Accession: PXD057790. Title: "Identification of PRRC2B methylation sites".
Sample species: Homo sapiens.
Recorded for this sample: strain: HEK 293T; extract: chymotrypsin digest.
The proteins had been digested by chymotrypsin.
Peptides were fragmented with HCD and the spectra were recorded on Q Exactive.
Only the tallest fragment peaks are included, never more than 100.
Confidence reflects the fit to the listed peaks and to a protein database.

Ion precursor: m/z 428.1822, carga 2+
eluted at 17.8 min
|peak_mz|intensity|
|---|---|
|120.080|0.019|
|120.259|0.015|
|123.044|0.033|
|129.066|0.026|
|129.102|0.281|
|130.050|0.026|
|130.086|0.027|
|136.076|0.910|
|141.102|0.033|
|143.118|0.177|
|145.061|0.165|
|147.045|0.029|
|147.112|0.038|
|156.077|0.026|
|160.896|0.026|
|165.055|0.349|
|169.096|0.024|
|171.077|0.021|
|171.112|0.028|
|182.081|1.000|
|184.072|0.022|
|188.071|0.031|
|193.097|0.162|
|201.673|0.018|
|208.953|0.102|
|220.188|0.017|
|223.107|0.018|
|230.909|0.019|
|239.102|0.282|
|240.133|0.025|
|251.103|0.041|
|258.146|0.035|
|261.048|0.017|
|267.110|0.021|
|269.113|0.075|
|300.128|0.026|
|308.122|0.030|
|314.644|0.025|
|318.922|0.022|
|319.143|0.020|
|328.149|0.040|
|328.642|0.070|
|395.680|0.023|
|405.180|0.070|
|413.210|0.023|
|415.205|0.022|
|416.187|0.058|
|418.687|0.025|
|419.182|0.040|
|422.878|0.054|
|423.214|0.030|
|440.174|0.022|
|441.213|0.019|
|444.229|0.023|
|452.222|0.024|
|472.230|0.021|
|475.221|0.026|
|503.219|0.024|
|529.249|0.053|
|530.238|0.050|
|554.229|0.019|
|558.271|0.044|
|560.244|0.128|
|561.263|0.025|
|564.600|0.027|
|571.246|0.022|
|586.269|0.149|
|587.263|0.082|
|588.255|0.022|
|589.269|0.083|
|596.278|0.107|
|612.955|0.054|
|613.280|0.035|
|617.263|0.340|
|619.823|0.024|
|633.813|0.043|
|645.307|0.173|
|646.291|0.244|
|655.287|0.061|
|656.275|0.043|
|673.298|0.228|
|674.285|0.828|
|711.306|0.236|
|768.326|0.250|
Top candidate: SGDRSGGGY, 99%
Elemental formula: C33H50N12O15
Matched intensity: 59%
Bonds covered: 8 of 8
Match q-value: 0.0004
Species: Homo sapiens
Labelled peaks:
136.076	imm Y
145.061	b2+
182.081	y1+
239.102	y2+
300.128	b7-H2O++
328.642	b8-H2O++
416.187	b4+
419.182	parent-H2O++
440.174	y5+
503.219	b5+
560.244	b6+
589.269	a7+
596.278	y6+
617.263	b7+
646.291	a8+
656.275	b8-H2O+
674.285	b8+
711.306	y7+
768.326	y8+